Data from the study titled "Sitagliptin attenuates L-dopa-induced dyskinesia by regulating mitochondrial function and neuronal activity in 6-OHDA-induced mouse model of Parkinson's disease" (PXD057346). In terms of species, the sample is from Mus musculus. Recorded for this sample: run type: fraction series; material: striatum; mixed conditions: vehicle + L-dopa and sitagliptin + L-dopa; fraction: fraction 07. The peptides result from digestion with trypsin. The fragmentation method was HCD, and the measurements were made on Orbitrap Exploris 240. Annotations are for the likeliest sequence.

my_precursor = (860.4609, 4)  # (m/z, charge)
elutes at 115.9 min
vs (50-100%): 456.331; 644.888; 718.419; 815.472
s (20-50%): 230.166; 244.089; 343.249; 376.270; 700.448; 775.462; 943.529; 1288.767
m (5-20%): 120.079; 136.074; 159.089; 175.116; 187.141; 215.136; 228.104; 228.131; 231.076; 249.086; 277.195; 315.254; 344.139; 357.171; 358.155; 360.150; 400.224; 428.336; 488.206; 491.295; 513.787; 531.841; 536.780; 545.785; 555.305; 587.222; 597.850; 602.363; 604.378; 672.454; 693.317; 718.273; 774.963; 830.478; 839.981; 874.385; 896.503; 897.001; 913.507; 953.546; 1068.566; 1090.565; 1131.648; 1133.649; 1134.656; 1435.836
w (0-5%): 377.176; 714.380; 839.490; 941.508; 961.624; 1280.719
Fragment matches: 376.270 -> y1 +K[+229.1629] | 491.295 -> y2 +D | 604.378 -> y3 +L | 961.624 -> y4 +K[+229.1629] | 531.841 -> y5++ +T | 1288.767 -> y7 +PE | 644.888 -> y7++ | 1435.836 -> y8 +F | 718.419 -> y8++ | 774.963 -> y9++ +I | 896.503 -> y11++ +NE | 343.249 -> b1 +[+229.1629]-I | 456.331 -> b2 +I | 700.448 -> b4 +PF | 815.472 -> b5 +D | 943.529 -> b6 +Q | 1090.565 -> b7 +M[+15.9949] | 830.478 -> y10-H2O++ | 315.254 -> a1 | 428.336 -> a2 | 672.454 -> a4 | 187.141 -> internal TI-CO | 215.136 -> internal TI | 228.131 -> internal LN | 231.076 -> internal M[+15.9949]T-H2O | 244.089 -> internal DQ | 249.086 -> internal M[+15.9949]T | 344.139 -> internal IDD | 357.171 -> internal LNE | 360.150 -> internal PFD | 488.206 -> internal PFDQ | 913.507 -> internal PETK[+229.1629]LD | 120.079 -> immonium F | 230.166 -> intact tag | 775.462 -> y9++ iso1 | 897.001 -> y11++ iso1
Best candidate: [+229.1629]-IIPFDQM[+15.9949]TIDDLNEIFPETK[+229.1629]LDK[+229.1629]
Estimated probability: 99%
Explained intensity: 78% | Organism: Mus musculus | Measured neutral mass: 3437.814 Da | Cleavage: one end was not made by the enzyme | Residues the ladder does not order: P3-F4, T8-L12, N13-E14, P17-E18